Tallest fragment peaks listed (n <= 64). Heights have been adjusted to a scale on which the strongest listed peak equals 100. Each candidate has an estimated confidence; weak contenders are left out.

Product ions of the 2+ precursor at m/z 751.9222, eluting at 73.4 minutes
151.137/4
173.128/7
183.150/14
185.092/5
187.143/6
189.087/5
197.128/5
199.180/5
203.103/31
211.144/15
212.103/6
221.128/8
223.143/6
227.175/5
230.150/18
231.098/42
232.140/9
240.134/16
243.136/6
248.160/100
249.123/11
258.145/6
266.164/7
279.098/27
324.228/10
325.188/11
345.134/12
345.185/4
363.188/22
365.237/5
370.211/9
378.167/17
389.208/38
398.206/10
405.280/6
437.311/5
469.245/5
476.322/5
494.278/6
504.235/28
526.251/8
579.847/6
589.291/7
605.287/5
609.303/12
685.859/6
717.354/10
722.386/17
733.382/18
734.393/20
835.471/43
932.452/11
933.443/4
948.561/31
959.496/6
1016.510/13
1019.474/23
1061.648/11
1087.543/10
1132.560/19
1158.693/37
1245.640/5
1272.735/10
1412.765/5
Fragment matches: 835.471 y7, 231.098 b2, 1158.693 y10, 948.561 y8, 203.103 a2, 722.386 y6, 609.303 y5, 345.134 b3, 1061.648 y9, 325.188 internal NPL, 324.228 internal PLI, 1272.735 y11, 266.164 y2, 579.847 y10²⁺, 494.278 y4, 365.237 y3, 437.311 internal PLIL, 151.137 y1
Proposed sequence: TENPLILIDEVDK[Label:2H(4)], 99%
Mods: a SILAC label on K13
Monoisotopic mass: 1501.8177 Da
Error: +8.0 ppm
Share of listed intensity explained: 34%
Bonds covered: 11 of 12
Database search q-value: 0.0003
Protein match: Lon protease homolog, mitochondrial (LONP1, P36776)
Protein positions: 582-594
Taxon: Homo sapiens
Precursor neutral mass: 1501.830 Da
Order not shown by the fragments: T1-E2

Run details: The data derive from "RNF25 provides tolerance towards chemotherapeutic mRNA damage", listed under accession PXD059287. The sample was prepared from Homo sapiens. Experimental condition: strain: HAP1; material: cells; dose: 5 µM; time: 4 hours; extract: diGly (ubiquitin remnant) peptide enrichment. Enzyme: trypsin. These are HCD spectra acquired on Q Exactive Plus.